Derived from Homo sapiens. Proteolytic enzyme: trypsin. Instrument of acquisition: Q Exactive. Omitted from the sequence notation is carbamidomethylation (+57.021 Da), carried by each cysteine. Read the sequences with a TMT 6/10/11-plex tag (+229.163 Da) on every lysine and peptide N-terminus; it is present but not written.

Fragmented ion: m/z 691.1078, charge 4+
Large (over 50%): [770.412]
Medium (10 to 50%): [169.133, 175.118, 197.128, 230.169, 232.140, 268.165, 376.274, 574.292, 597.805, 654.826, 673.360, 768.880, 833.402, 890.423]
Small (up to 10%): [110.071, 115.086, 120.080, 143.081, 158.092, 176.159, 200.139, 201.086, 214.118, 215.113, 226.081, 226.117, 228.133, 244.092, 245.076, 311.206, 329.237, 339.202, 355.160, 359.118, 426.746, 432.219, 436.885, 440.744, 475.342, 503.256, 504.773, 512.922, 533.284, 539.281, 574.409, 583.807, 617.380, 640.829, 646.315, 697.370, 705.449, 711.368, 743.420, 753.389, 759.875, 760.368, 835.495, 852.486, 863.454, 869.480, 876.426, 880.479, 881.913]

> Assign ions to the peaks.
{"y1 +R": 175.118, "y2 +G": 232.140, "y4 +AE": 432.219, "y5 +A": 503.256, "y6 +A": 574.292, "y7 +V": 673.360, "y8 +P": 770.412, "y9 +V": 869.480, "b1 +V": 329.237, "b4 +REE": 743.420, "b5 +H": 880.479, "b5 2+": 440.744, "b6 2+ +Q": 504.773, "b7 2+ +G": 533.284, "b8 2+ +E": 597.805, "b9 2+ +N": 654.826, "b9 3+": 436.885, "b10 2+ +L": 711.368, "b11 2+ +D": 768.880, "b11 3+": 512.922, "b12 2+ +E": 833.402, "b13 2+ +N": 890.423, "y1-NH3": 158.092, "y2-NH3": 215.113, "y8-NH3": 753.389, "b5-NH3": 863.454, "b9-NH3 2+": 646.315, "b11-H2O 2+": 759.875, "b11-NH3 2+": 760.368, "b13-NH3 2+": 881.913, "a5": 852.486, "internal-AA-CO": 115.086, "internal-AA": 143.081, "internal-VP-CO": 169.133, "internal-VP": 197.128, "internal-NL-CO": 200.139, "internal-AE": 201.086, "internal-AAA": 214.118, "internal-EN-H2O": 226.081, "internal-NL": 228.133, "internal-EN": 244.092, "internal-DE": 245.076, "internal-PVA": 268.165, "internal-PVAA": 339.202, "internal-DEN": 359.118, "internal-PVAAAE": 539.281, "immonium H": 110.071, "whole tag": 230.169}

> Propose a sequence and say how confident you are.
1. VREEHQGENLDENLVPVAAAEGR - 0.99

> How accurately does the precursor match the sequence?
The expected m/z is 691.1071, making the error +1.0 ppm.

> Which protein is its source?
E3 ubiquitin-protein ligase AMFR (AMFR, Q9UKV5), residues 390 to 412.

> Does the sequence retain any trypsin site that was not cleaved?
After R2; 1 in total.

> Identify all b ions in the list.
b1, b4, b5, b6, b7, b8, b9, b10, b11, b12 and b13.